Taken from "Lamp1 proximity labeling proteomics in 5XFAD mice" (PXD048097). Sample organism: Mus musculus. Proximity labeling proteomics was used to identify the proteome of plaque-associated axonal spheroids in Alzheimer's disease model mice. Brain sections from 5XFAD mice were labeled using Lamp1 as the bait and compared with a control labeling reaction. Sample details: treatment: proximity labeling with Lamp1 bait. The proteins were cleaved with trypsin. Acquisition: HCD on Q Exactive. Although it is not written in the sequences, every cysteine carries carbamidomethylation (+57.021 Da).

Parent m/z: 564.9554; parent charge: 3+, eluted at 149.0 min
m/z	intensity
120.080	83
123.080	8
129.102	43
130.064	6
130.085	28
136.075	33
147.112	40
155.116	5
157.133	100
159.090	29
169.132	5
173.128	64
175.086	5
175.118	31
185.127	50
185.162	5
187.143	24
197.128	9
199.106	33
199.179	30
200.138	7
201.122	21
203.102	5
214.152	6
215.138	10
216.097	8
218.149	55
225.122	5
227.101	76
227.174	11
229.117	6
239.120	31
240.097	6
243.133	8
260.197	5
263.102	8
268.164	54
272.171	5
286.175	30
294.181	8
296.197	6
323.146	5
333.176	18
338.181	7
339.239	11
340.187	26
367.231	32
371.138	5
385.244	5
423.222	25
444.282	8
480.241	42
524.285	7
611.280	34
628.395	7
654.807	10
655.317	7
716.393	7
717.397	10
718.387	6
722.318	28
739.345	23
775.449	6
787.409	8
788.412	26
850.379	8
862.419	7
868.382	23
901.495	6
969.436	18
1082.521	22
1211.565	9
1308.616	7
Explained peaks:
120.080  Imm-F
129.102  y1-H2O
130.085  y1-NH3
147.112  y1
157.133  a2
169.132  internal VP-CO
185.127  b2
187.143  internal LT-CO
197.128  internal VP
199.106  internal PE-CO
200.138  y2-H2O
201.122  y2-NH3
215.138  internal LT
218.149  y2
225.122  internal EL-H2O
227.101  internal PE
243.133  internal EL
263.102  internal FD
268.164  b3-H2O
286.175  b3
333.176  y3
340.187  internal PEL
367.231  b4-H2O
385.244  b4
480.241  y4
611.280  y5
654.807  y11²⁺
722.318  y6-NH3
739.345  y6
850.379  y7-H2O
868.382  y7
969.436  y8
1082.521  y9
1211.565  y10
1308.616  y11
Leading candidate: ALTVPELTQ[+0.9840]QMFDAK (confidence 98%)
Error: +0.2 ppm | Intensity explained: 68% | Bond coverage: 13 of 14 | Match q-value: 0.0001